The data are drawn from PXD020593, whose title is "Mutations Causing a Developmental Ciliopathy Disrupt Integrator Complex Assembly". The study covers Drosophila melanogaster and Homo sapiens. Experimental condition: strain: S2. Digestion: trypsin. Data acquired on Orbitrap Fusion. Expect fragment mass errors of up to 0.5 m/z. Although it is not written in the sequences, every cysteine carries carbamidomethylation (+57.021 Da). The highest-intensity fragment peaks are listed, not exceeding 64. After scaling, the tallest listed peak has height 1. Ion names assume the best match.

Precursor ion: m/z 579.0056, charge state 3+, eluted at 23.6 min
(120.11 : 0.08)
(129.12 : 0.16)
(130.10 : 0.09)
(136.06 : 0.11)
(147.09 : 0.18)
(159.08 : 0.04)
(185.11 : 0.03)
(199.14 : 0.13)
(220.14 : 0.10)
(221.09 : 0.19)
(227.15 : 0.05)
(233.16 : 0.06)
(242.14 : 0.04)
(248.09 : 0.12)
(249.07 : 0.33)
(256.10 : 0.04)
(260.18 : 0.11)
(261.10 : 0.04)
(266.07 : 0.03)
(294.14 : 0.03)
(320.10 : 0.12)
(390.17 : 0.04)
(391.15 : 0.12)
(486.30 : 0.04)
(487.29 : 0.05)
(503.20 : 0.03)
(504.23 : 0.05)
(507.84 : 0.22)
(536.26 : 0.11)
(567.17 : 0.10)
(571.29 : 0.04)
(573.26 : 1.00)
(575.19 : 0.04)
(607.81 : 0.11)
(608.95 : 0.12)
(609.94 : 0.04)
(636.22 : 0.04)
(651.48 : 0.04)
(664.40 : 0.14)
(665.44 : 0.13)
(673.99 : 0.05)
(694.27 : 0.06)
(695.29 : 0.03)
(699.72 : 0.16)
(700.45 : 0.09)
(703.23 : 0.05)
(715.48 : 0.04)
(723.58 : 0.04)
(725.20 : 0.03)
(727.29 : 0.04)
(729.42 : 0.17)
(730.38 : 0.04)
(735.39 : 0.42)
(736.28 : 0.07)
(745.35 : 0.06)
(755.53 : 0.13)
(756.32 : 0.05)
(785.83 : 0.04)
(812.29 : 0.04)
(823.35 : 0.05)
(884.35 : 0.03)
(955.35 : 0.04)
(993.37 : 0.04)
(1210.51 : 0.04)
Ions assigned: 147.09 (y(1)), 260.18 (y(2)), 745.35 (y(6)), 507.84 (y(8)++), 607.81 (y(10)++), 664.40 (y(11)++), 699.72 (y(12)++), 735.39 (y(13)++), 266.07 (b(2)), 129.12 (y(1)-H2O), 248.09 (b(2)-H2O), 249.07 (b(2)-NH3), 320.10 (b(3)-NH3), 390.17 (b(4)-H2O), 391.15 (b(4)-NH3), 503.20 (b(5)-H2O), 504.23 (b(5)-NH3), 608.95 (b(11)-H2O++), 729.42 (b(13)-H2O++), 573.26 (precursor-H2O+++), 120.11 (imm. F)
Top hit: QHAALAELRPFLQLK
Certainty: almost certain, 99%
Modifications: none
Theoretical neutral mass: 1733.9941 Da
Mass error: +0.5 ppm
Share of listed intensity explained: 60%
Backbone bonds with an ion: 8 of 14
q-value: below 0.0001
Taxon: Drosophila melanogaster
Precursor neutral mass: 1733.995 Da
Order taken from the database: Q1-H2, A6-E7, L8-R9, P10-Q13